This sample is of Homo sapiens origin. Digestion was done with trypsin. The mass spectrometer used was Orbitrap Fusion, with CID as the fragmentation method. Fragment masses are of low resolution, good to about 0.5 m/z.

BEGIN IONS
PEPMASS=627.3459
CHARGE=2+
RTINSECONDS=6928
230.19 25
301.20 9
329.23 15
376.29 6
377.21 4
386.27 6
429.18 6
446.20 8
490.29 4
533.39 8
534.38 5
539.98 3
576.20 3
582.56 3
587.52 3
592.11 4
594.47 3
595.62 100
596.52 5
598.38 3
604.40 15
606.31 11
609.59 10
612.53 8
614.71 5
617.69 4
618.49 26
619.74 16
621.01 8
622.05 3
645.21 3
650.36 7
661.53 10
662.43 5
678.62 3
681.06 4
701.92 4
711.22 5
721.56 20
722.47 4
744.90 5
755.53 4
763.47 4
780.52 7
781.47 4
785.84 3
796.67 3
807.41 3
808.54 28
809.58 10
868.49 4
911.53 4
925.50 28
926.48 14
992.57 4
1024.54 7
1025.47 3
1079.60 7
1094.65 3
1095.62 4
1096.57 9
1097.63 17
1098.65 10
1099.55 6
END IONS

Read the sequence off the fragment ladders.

Precursor m/z 627.3459, charge 2+, neutral mass 1252.677 Da.

y ladder as read from the C-terminus, with water plus a proton (19.018) as the base:
y(n) 446.20: +427.18 = a gap of unknown composition
y(n) 650.36: +204.16 = possibly F + G, or G + M(+15.99)
y(n) 721.56: +71.20 = A
y(n) 868.49: +146.93 = F
y(n) 925.50: +57.01 = G
Going from the last y ion to the whole peptide (MH+): 328.18 = V with the terminal +229.16

We read the b series from the N-terminus, starting from a proton (1.007):
b1 329.23: +328.22 = V with the terminal +229.16
b2 386.27: +57.04 = G
b3 533.39: +147.12 = F
b4 604.40: +71.01 = A
b5 661.53: +57.13 = G
b6 808.54: +147.01 = F
b8 992.57: +184.03 = possibly A + L/I, or P + S
b9 1079.60: +87.03 = S
Step from the last b ion to MH+ less water: 156.07 = R

Partial sequence: [+229.1629]-VGFAGF[184.03]SR.

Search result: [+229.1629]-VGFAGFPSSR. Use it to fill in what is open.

The gap of 184.03 is PS, calculated 184.085.
Its calculated mass is 1252.677 Da, and the precursor gives 1252.677.

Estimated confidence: near certain
Peak assignments: 446.20 -> y4 | 650.36 -> y6 | 721.56 -> y7 | 868.49 -> y8 | 925.50 -> y9 | 329.23 -> b1 | 386.27 -> b2 | 533.39 -> b3 | 604.40 -> b4 | 661.53 -> b5 | 808.54 -> b6 | 992.57 -> b8 | 1079.60 -> b9 | 429.18 -> y4-NH3 | 301.20 -> a1 | 780.52 -> a6 | 618.49 -> prec-H2O++ | 662.43 -> b5 M+1 | 722.47 -> y7 M+1 | 809.58 -> b6 M+1 | 926.48 -> y9 M+1